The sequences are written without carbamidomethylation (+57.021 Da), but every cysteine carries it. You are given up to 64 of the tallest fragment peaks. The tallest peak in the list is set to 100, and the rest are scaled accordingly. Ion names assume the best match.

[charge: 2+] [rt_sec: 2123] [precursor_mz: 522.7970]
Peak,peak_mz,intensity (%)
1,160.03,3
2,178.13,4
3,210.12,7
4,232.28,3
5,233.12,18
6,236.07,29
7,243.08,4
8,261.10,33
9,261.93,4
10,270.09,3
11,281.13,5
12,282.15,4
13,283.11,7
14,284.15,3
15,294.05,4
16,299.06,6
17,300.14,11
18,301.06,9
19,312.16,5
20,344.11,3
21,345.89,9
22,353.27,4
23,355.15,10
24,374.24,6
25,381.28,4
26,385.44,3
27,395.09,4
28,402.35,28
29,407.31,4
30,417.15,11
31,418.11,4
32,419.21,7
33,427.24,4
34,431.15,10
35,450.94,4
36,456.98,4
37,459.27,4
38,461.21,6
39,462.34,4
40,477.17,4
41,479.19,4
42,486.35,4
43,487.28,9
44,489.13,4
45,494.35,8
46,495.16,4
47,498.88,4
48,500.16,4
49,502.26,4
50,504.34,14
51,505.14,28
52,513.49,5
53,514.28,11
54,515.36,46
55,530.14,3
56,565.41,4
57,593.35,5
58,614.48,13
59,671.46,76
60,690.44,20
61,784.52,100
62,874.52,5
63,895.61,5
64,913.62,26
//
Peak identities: y2 +GR (232.28) | y4 +GL (402.35) | y5 +I (515.36) | y6 +V (614.48) | y7 +G (671.46) | y8 +L (784.52) | y9 +E (913.62) | b2 +ME (261.10) | b3 +L (374.24) | b4 +G (431.15) | y9-H2O (895.61) | b2-H2O (243.08) | a2 (233.12) | a5 (502.26)
Best match: MELGVIGLGR
Match confidence: 99%
Lower-ranked matches: none found
Modified residues: none | Chemical formula: C45H81N13O13S | Mass error: -0.3 ppm | Explained intensity: 53% | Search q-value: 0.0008 | Order not fixed by the main ion series: G7-L8, G9-R10

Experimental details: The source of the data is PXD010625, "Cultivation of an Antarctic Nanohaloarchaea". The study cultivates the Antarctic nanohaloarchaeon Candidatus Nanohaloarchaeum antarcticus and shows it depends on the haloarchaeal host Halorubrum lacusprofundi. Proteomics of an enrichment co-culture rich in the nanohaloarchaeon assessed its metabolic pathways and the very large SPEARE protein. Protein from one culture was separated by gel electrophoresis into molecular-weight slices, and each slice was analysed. Sample details: run type: fraction series; organism: Candidatus Nanohaloarchaeum antarcticus with Halorubrum lacusprofundi (enrichment co-culture); material: cells (whole cell protein extract); extract: SDS-PAGE gel slice, in-gel trypsin digest; fraction: gel slice 175-315 kDa. Proteolysis was carried out with trypsin. Note that the instrument was Orbitrap Fusion Lumos. Fragments were measured at unit resolution, so match them within 0.5 m/z.